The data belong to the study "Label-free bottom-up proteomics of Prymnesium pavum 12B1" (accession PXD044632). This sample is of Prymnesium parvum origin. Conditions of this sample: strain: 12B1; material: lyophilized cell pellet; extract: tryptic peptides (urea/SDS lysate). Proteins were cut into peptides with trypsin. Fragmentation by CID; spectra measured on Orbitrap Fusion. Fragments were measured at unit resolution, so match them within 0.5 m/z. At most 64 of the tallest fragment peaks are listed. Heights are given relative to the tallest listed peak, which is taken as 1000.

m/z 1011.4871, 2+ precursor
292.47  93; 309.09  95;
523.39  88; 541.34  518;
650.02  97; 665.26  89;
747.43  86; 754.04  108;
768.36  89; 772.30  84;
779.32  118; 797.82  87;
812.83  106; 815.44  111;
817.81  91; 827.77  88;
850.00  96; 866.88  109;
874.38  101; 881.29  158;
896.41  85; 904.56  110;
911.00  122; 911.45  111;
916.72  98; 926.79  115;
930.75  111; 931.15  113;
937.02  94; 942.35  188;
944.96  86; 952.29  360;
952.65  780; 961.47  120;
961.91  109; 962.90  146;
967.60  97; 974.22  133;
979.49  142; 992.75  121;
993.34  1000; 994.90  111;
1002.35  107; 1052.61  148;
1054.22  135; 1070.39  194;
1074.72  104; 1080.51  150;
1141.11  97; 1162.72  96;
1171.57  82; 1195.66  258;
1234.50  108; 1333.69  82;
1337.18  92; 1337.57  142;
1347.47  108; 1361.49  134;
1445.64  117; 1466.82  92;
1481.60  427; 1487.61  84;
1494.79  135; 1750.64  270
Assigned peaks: y5 541.34, y9 952.65, y10 1080.51, y11 1195.66, y14 1494.79, y17++ 911.45, b9 942.35, b10 1070.39, b14 1481.60, b17 1750.64, precursor-H2O++ 1002.35
Match: AEVEVGELDQPEGQPATPR (0.90)
Elemental formula: C85H136N24O33
Calculated monoisotopic mass: 2020.9702 Da
Error: -5.2 ppm
Bonds covered: 7 of 18
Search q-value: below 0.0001
Protein: EF-hand domain-containing protein (AB1Y20_012509, A0AB34II28)
Measured neutral mass: 2020.960 Da